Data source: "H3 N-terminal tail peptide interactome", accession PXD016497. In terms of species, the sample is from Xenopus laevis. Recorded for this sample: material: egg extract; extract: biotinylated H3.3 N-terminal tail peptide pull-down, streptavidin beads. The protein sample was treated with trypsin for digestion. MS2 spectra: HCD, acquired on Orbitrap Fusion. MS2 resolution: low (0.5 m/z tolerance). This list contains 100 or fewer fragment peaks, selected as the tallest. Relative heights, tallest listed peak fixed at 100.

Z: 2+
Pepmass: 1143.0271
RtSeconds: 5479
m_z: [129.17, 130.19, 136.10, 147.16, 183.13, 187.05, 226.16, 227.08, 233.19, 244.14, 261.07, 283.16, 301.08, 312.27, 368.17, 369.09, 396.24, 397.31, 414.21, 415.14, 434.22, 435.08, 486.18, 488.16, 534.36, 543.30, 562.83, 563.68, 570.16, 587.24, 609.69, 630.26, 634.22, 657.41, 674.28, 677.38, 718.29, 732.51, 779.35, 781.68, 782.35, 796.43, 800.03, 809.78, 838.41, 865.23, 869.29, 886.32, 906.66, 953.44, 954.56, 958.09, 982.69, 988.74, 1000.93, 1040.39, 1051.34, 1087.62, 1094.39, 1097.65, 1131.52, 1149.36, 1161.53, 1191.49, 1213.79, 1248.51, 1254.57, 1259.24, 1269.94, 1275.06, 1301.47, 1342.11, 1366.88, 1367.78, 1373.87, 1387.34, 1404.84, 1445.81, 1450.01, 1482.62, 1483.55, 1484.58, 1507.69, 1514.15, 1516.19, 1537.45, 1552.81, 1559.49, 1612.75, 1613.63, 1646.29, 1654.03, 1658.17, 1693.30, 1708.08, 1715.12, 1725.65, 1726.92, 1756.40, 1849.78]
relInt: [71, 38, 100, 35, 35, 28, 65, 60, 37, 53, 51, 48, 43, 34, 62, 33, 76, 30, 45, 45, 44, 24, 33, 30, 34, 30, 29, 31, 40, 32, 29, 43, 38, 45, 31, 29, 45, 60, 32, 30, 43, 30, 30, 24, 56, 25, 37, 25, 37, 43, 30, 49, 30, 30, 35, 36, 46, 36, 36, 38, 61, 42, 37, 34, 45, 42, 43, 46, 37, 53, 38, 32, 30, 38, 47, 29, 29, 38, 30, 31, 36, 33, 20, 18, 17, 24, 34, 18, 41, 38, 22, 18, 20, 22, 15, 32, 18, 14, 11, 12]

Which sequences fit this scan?
ENGLFLEDDDQDLFAESTVK
Match probability: 0.99

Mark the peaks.
129.17 [y(1)-H2O]; 147.16 [y(1)]; 226.16 [b(2)-H2O]; 244.14 [b(2)]; 283.16 [b(3)-H2O]; 301.08 [b(3)]; 396.24 [b(4)-H2O]; 414.21 [b(4)]; 434.22 [y(4)]; 543.30 [b(5)-H2O]; 634.22 [y(6)]; 657.41 [b(6)-NH3]; 674.28 [b(6)]; 1367.78 [y(12)]; 1482.62 [y(13)]